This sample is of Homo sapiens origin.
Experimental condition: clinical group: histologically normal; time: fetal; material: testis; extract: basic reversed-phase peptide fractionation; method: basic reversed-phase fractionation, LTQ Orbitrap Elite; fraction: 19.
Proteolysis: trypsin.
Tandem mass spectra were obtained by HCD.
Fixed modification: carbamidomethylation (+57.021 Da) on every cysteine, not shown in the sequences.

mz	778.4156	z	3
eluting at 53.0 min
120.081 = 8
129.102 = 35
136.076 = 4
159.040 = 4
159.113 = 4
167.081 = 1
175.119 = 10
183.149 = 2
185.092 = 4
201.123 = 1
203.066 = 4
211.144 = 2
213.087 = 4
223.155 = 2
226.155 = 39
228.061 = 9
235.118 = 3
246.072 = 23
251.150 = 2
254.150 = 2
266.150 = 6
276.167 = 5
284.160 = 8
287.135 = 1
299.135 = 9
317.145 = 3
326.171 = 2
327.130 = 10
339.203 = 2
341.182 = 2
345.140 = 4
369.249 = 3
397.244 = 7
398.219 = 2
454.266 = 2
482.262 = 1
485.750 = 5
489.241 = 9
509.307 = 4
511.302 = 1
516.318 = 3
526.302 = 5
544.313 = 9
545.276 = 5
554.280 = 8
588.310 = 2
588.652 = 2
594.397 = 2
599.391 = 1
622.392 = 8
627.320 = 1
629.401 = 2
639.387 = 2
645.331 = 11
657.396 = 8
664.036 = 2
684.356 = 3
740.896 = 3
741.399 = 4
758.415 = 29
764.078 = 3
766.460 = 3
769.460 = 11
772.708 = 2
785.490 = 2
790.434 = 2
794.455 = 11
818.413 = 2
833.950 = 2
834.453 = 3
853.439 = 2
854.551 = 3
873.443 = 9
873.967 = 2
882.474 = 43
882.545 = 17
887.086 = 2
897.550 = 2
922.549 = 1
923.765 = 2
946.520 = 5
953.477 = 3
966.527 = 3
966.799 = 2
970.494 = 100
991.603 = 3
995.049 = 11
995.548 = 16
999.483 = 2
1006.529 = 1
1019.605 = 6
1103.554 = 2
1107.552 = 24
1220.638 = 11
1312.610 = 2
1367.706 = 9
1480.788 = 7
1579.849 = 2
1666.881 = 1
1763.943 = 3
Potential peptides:
- (+43.01)-DSVPKPSVLFLHPDLGVGGAER - near certain
Modifications: carbamylation on the N-terminus
Formula: C104H165N29O32
Precursor mass error: +3.2 ppm
Share of listed intensity explained: 75%
Bond coverage: 18 of 21
Protein: Alpha-1,3/1,6-mannosyltransferase ALG2 (ALG2, Q9H553)
Location: 10-31
Species: Homo sapiens
Observed mass: 2332.225 Da
Peaks accounted for:
- y1, 175.119
- y5, 489.241
- y6, 588.310
- y7, 645.331
- y8, 758.415
- y9, 873.443
- y10, 970.494
- y10(2+), 485.750
- y11, 1107.552
- y11(2+), 554.280
- y12, 1220.638
- y13, 1367.706
- y13(2+), 684.356
- y14, 1480.788
- y14(2+), 740.896
- y15, 1579.849
- y15(2+), 790.434
- y16, 1666.881
- y16(2+), 833.950
- y17, 1763.943
- y17(2+), 882.474
- y18(2+), 946.520
- y19(2+), 995.049
- b1, 159.040
- b2, 246.072
- b3, 345.140
- b8, 853.439
- b9, 966.527
- y2-NH3, 287.135
- y7-H2O, 627.320
- y10-NH3, 953.477
- y11-H2O(2+), 545.276
- y17-NH3(2+), 873.967
- b2-H2O, 228.061
- b3-H2O, 327.130
- b20-H2O(2+), 1006.529
- a3, 317.145
- PS-H2O internal, 167.081
- PS internal, 185.092
- PD internal, 213.087
- LH-CO internal, 223.155
- PK internal, 226.155
- HP internal, 235.118
- LH internal, 251.150
- SVP-H2O internal, 266.150
- SVP internal, 284.160
- PDL internal, 326.171
- PSVL internal, 397.244
- FLH internal, 398.219
- PDLGV internal, 482.262
- PKPSV internal, 509.307
- LFLH internal, 511.302
- PSVLF internal, 544.313
- PKPSVL internal, 622.392
- PSVLFL internal, 657.396
- imm(F), 120.081
- y14(2+) iso1, 741.399
- y16(2+) iso1, 834.453
- y19(2+) iso1, 995.548